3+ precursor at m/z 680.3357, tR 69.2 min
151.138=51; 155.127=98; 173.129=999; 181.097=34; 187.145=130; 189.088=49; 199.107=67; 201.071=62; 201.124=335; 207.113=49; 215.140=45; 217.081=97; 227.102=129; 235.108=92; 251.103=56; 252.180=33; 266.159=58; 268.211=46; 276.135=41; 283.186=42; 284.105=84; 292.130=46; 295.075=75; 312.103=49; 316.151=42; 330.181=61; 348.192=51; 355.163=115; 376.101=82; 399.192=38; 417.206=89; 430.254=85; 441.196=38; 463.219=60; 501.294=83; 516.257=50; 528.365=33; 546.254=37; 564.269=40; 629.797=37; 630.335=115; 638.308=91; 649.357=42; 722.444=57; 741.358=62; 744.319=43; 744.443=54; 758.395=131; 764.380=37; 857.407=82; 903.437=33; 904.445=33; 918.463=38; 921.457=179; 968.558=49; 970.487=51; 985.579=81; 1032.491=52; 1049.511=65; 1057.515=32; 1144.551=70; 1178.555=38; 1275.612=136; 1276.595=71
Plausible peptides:
- SIFSLDTPEQYQEAFQK(+8) [confident]
Modifications: a heavy SILAC label on K17; Monoisotopic mass: 2037.9775 Da; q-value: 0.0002; Organism: Homo sapiens; Residues whose order the peaks leave open: S1-I2, S4-T7
Matched peaks: 155.127 = y(1), 283.186 = y(2), 430.254 = y(3), 501.294 = y(4), 630.335 = y(5), 758.395 = y(6), 921.457 = y(7), 1049.511 = y(8), 1178.555 = y(9), 1275.612 = y(10), 638.308 = y(10)++, 201.124 = b(2), 348.192 = b(3), 764.380 = b(7), 266.159 = y(2)-NH3, 741.358 = y(6)-NH3, 903.437 = y(7)-H2O, 1032.491 = y(8)-NH3, 516.257 = y(8)-H2O++, 629.797 = y(10)-NH3++, 330.181 = b(3)-H2O, 173.129 = a(2), 181.097 = TP-H2O internal, 189.088 = DT-CO internal, 199.107 = TP internal, 207.113 = FS-CO internal, 217.081 = DT internal, 227.102 = PE internal, 235.108 = FS internal, 276.135 = FQ internal, 292.130 = QY internal, 316.151 = SLD internal, 355.163 = PEQ internal, 463.219 = FSLD internal, 904.445 = y(7)-H2O M+1

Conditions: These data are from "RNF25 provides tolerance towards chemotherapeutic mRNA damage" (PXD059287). The sample originates from Homo sapiens. Conditions of this sample: strain: HAP1; material: cells; dose: 5 µM; time: 4 hours; extract: diGly (ubiquitin remnant) peptide enrichment. Digestion protease: trypsin. Spectra were recorded on Q Exactive Plus using HCD fragmentation.